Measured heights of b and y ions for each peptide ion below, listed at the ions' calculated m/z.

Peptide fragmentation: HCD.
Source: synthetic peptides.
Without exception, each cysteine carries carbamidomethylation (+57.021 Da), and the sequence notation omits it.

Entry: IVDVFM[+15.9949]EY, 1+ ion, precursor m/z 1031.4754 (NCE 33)
<peaks>
ion 182.081: 1 y1
ion 213.160: 19 b2
ion 311.124: 4 y2
ion 328.187: 100 b3
ion 427.255: 25 b4
ion 458.159: 40 y3
ion 574.324: 11 b5
ion 605.228: 18 y4
ion 704.296: 2 y5
ion 721.359: 5 b6
ion 850.401: 2 b7
</peaks>

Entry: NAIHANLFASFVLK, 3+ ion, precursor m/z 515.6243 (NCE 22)
<peaks>
ion 147.113: 9 y1
ion 186.087: 17 b2
ion 260.197: 13 y2
ion 299.171: 9 b3
ion 311.159: 9 b6 2+
ion 332.705: 7 y6 2+
ion 367.701: 13 b7 2+
ion 406.239: 13 y7 2+
ion 441.235: 8 b8 2+
ion 506.334: 18 y4
ion 593.366: 40 y5
ion 621.310: 17 b6
ion 664.403: 100 y6
ion 680.393: 39 y12 2+
ion 734.394: 46 b7
ion 811.471: 29 y7
</peaks>

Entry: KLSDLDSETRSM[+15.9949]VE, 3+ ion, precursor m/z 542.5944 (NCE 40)
<peaks>
ion 148.060: 100 y1
ion 242.186: 16 b2
ion 247.129: 19 y2
ion 329.218: 9 b3
ion 444.245: 53 b4
ion 557.329: 27 b5
ion 573.293: 22 b10 2+
ion 616.810: 23 b11 2+
ion 637.297: 3 y5
ion 672.356: 30 b6
ion 690.327: 22 b12 2+
ion 738.345: 14 y6
ion 759.388: 6 b7
ion 888.431: 6 b8
</peaks>

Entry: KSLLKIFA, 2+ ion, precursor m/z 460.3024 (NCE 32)
<peaks>
ion 216.134: 13 b2
ion 237.123: 100 y2
ion 296.197: 3 y5 2+
ion 329.218: 16 b3
ion 342.244: 3 b6 2+
ion 350.207: 5 y3
ion 415.779: 11 b7 2+
ion 442.302: 50 b4
ion 478.302: 26 y4
ion 570.397: 34 b5
ion 591.386: 18 y5
ion 683.481: 24 b6
ion 704.471: 11 y6
ion 791.503: 29 y7
</peaks>

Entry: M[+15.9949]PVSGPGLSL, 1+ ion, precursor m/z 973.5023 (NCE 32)
<peaks>
ion 219.134: 6 y2
ion 245.095: 37 b2
ion 332.218: 4 y3
ion 344.164: 51 b3
ion 431.196: 18 b4
ion 486.292: 100 y5
ion 488.217: 19 b5
ion 543.314: 45 y6
ion 585.270: 2 b6
ion 630.346: 34 y7
ion 642.292: 8 b7
ion 729.414: 4 y8
ion 755.376: 16 b8
ion 826.467: 12 y9
ion 842.408: 4 b9
</peaks>

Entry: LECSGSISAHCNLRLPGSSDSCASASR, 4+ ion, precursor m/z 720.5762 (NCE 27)
<peaks>
ion 175.119: 13 y1
ion 243.134: 37 b2
ion 333.188: 4 y3
ion 403.165: 7 b3
ion 420.220: 11 y4
ion 491.257: 13 y5
ion 591.246: 5 y12 2+
ion 651.288: 10 y6
ion 658.967: 7 y18 3+
ion 711.657: 4 y20 3+
ion 714.662: 14 b20 3+
ion 738.320: 7 y7
ion 749.352: 6 y21 3+
ion 778.362: 5 y22 3+
ion 782.381: 4 y15 2+
ion 797.369: 25 y23 3+
ion 826.380: 56 y24 3+
ion 849.706: 4 b24 3+
ion 879.724: 100 y25 3+
ion 919.418: 15 y17 2+
ion 922.738: 24 y26 3+
ion 987.947: 10 y18 2+
ion 1023.466: 12 y19 2+
ion 1066.982: 20 y20 2+
ion 1071.489: 4 b20 2+
ion 1123.524: 4 y21 2+
ion 1181.485: 4 y12
ion 1195.550: 6 y23 2+
</peaks>

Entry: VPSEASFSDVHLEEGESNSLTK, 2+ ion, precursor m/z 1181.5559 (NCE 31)
<peaks>
ion 147.113: 13 y1
ion 197.128: 24 b2
ion 248.160: 60 y2
ion 284.160: 13 b3
ion 361.245: 20 y3
ion 413.203: 33 b4
ion 448.277: 29 y4
ion 484.240: 39 b5
ion 562.320: 19 y5
ion 571.272: 19 b6
ion 649.352: 50 y6
ion 672.326: 11 y12 2+
ion 718.341: 16 b7
ion 721.860: 7 y13 2+
ion 764.352: 3 b14 2+
ion 778.394: 9 y7
ion 805.373: 9 b8
ion 822.889: 9 y15 2+
ion 835.416: 70 y8
ion 857.384: 10 b16 2+
ion 920.400: 74 b9
ion 939.939: 16 y17 2+
ion 957.921: 6 b18 2+
ion 964.458: 50 y9
ion 975.458: 30 y18 2+
ion 1001.437: 30 b19 2+
ion 1019.468: 29 b10
ion 1039.979: 16 y19 2+
ion 1057.979: 7 b20 2+
ion 1083.495: 29 y20 2+
ion 1093.501: 73 y10
ion 1108.503: 9 b21 2+
ion 1132.022: 100 y21 2+
ion 1156.527: 46 b11
ion 1206.585: 76 y11
ion 1269.611: 37 b12
ion 1343.644: 100 y12
ion 1398.654: 27 b13
ion 1442.712: 46 y13
ion 1527.696: 20 b14
ion 1557.739: 21 y14
ion 1644.771: 40 y15
ion 1713.760: 14 b16
ion 1791.840: 16 y16
ion 1878.872: 21 y17
ion 1914.835: 6 b18
ion 1949.909: 7 y18
</peaks>

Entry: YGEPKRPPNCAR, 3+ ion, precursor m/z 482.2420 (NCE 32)
<peaks>
ion 175.119: 3 y1
ion 221.092: 19 b2
ion 350.135: 5 b3
ion 357.671: 2 y6 2+
ion 366.195: 9 b6 2+
ion 435.722: 4 y7 2+
ion 499.769: 6 y8 2+
ion 548.296: 100 y9 2+
ion 612.817: 11 y10 2+
ion 617.282: 2 y5
ion 641.328: 58 y11 2+
ion 714.335: 10 y6
</peaks>